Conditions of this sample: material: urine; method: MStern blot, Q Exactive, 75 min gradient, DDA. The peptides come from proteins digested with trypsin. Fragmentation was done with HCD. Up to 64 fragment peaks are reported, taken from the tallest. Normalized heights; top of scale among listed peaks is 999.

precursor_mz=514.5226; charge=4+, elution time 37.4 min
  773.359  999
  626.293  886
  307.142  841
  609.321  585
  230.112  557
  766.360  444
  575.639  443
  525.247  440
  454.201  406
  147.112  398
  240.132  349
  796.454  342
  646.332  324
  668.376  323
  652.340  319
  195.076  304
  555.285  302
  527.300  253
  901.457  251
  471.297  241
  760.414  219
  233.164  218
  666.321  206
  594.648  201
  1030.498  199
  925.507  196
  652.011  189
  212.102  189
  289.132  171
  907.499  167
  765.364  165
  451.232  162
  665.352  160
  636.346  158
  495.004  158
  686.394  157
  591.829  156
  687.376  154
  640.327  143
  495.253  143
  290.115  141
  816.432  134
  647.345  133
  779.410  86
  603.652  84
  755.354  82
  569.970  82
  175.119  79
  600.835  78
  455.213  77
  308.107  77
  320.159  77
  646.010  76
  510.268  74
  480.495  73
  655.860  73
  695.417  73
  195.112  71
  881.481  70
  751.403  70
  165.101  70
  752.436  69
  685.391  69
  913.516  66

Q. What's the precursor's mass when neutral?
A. The neutral mass is 2054.061 Da, from (m/z − 1.00728) × 4.

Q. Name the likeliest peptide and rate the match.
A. {"TQTPRAELKEKFTAFC[Carbamidomethyl]K": 0.99}

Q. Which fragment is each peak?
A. 147.112 -> y1; 307.142 -> y2; 525.247 -> y4; 626.293 -> y5; 773.359 -> y6; 901.457 -> y7; 451.232 -> y7++; 1030.498 -> y8; 636.346 -> y10++; 575.639 -> y14+++; 609.321 -> y15+++; 652.011 -> y16+++; 230.112 -> b2; 289.132 -> y2-H2O; 290.115 -> y2-NH3; 755.354 -> y6-H2O; 212.102 -> b2-H2O; 510.268 -> p-NH3++++; 308.107 -> int FC[Carbamidomethyl]; 320.159 -> int FTA; 695.417 -> int PRAELK; 652.340 -> y16+++ isotope

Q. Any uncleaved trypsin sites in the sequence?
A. No cut occurred after R5, K9 and K11, so the count is 3.

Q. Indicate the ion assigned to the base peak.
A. m/z 773.359 is y6: the last 6 residues (FTAFCK), charge 1+.

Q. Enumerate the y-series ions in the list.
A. y1, y2, y4, y5, y6, y7, y8, y10, y14, y15 and y16.